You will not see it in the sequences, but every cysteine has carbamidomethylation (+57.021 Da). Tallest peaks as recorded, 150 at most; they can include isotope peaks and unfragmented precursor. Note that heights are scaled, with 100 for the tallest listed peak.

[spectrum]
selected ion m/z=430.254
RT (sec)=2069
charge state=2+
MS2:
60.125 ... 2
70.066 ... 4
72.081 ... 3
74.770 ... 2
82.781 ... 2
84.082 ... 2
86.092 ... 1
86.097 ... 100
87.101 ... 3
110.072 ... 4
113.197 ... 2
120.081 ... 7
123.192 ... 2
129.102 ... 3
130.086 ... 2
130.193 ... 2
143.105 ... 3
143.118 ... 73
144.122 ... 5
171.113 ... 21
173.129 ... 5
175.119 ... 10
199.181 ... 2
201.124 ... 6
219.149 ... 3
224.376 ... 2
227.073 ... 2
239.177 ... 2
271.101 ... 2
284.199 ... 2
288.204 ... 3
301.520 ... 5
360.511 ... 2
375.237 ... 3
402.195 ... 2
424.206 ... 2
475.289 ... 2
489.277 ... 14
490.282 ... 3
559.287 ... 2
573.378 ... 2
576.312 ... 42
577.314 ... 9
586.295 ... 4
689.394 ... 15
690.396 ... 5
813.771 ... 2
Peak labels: 86.097 L/I immonium | 87.101 L/I immonium isotope | 143.118 a2 | 144.122 a2 isotope | 171.113 b2 | 173.129 int. LS-CO | 175.119 y1 | 201.124 int. LS | 284.199 b3 | 288.204 y2 | 375.237 y3 | 489.277 y4 | 490.282 y4 isotope | 559.287 y5-NH3 | 576.312 y5 | 577.314 y5 isotope | 689.394 y6 | 690.396 y6 isotope
Peptide call: GLLSNSIR
Estimated probability: 99%
Mods: none; Monoisotopic mass: 858.4923 Da; Explained intensity: 81%; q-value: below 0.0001; Source protein: Phosphoenolpyruvate carboxylase (ppc, A0ABY6I6E5); Location: 280-287; Neutral mass: 858.493 Da; Residues the ladder does not order: G1-L2

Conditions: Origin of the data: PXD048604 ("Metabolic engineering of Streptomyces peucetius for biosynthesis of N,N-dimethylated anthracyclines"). The sample is from Streptomyces peucetius subsp. caesius. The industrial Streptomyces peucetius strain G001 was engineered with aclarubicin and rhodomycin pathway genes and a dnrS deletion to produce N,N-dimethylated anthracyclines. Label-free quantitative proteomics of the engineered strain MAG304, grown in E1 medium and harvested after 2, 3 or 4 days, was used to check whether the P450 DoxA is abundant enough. Proteolysis was carried out with trypsin. Mass spectrometer: Q Exactive HF. Fragmentation method: HCD.